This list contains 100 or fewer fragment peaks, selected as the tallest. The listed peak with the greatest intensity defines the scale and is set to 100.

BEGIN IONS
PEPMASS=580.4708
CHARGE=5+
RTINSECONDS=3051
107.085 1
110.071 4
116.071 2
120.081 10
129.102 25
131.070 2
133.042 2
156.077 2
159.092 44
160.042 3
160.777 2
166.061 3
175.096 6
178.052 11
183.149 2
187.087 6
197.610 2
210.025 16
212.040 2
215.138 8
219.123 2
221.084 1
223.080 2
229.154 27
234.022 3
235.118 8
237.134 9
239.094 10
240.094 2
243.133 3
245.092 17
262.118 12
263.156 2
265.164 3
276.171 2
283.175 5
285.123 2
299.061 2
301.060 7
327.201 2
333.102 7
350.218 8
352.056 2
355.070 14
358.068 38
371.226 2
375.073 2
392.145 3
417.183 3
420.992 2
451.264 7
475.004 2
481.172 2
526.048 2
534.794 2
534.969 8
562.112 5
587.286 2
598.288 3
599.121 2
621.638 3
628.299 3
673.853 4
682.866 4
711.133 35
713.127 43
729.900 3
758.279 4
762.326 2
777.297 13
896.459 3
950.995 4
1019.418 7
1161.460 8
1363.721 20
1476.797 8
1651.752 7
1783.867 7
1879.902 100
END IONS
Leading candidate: LEKC[+57.0215]C[+57.0215]AAADPHEC[+57.0215]YAKVFDEFKPL - 90%
Modified residues: carbamidomethylation on C4, carbamidomethylation on C5 and carbamidomethylation on C13; Elemental formula: C128H192N32O39S3; Share of listed intensity explained: 26%; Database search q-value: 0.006; Protein: Albumin (ALB, P02768); Location: 381-404; Species: Homo sapiens; Measured neutral mass: 2897.318 Da; Stretches of unproven order: L1-E2, C4-A6, A8-D9, P10-K22, P23-L24
Ions assigned:
110.071 imm H
120.081 imm F
133.042 imm C(cam)
215.138 a2+
229.154 y2+
243.133 b2+
371.226 b3+
392.145 int(FDE)
417.183 b7++
762.326 b6+
1019.418 b9+
1879.902 y15+

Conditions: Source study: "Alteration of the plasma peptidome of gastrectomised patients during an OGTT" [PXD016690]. The sample material stems from Homo sapiens. Recorded for this sample: material: blood plasma; extract: acetonitrile precipitation and HLB solid-phase extraction (peptides). These are peptides measured without any protease digest. Measurements were performed with Q Exactive as the instrument.